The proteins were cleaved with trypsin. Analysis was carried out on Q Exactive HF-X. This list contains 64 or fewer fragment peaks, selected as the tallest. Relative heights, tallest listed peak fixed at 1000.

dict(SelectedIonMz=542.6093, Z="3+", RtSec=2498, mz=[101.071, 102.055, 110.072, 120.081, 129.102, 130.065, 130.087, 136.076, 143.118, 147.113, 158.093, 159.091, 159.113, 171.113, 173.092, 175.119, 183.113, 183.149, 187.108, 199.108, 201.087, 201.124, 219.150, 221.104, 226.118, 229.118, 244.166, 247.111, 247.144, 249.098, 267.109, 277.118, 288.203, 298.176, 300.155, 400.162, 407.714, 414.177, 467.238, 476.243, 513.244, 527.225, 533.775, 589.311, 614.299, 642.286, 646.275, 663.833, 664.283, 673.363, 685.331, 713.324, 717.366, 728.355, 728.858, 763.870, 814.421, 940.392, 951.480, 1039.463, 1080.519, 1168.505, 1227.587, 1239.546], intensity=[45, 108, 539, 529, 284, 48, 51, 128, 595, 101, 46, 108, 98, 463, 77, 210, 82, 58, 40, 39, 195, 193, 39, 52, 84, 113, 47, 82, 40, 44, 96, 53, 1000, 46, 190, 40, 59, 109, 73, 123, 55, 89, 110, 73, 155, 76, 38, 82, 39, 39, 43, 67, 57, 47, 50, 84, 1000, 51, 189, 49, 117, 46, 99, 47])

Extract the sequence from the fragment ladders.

Taking the precursor at m/z 542.6093 with its charge of 3+, we get a neutral mass of 1624.806 Da.

In the y series, reading runs from the C-terminus and begins at water plus a proton (19.018):
y1 175.119: +156.101 = R
y2 288.203: +113.084 = L/I
y4 589.311: +301.108 = a gap that fits D + W (order open)
y5 717.366: +128.055 = Q
y6 814.421: +97.055 = P
y7 951.480: +137.059 = H
y8 1080.519: +129.039 = E
y9 1227.587: +147.068 = F
The last y ion falls 398.23 short of MH+, which corresponds to a stretch of undetermined residues

Reading from the N-terminal end, the b series starts at a proton (1.007):
b2 171.113: +170.106 = a gap that fits A + V, or G + L/I (order open)
b3 300.155: +129.042 = E

b 300.155 plus y 1227.587 differs from the neutral mass plus two protons by 99.08 = V

Together the steps give [gap 170.106]EVFEHPQ[gap 301.108]LR, with each open stretch written as its mass. I and L are not distinguished.

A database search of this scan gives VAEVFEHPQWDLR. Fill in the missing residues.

170.106 Da is VA, whose residues add up to 170.106.
301.108 Da is WD, whose residues add up to 301.106.
Whole peptide: calculated 1624.800 Da, measured 1624.806.

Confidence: almost certain, 99%
Interpreted peaks: 175.12: y1 | 288.20: y2 | 589.31: y4 | 717.37: y5 | 814.42: y6 | 407.71: y6^2 | 951.48: y7 | 476.24: y7^2 | 1080.52: y8 | 1227.59: y9 | 614.30: y9^2 | 663.83: y10^2 | 728.36: y11^2 | 763.87: y12^2 | 171.11: b2 | 300.16: b3 | 158.09: y1-NH3 | 467.24: y7-H2O^2 | 143.12: a2 | 173.09: internal AE-CO | 201.09: internal AE | 201.12: internal EV-CO | 219.15: internal VF-CO | 226.12: internal PQ | 229.12: internal EV | 247.14: internal VF | 249.10: internal EH-H2O | 267.11: internal EH | 277.12: internal FE | 414.18: internal FEH | 513.24: internal VFEH | 527.23: internal PQWD | 101.07: immonium Q | 102.06: immonium E | 110.07: immonium H | 120.08: immonium F | 159.09: immonium W | 728.86: y11^2 13C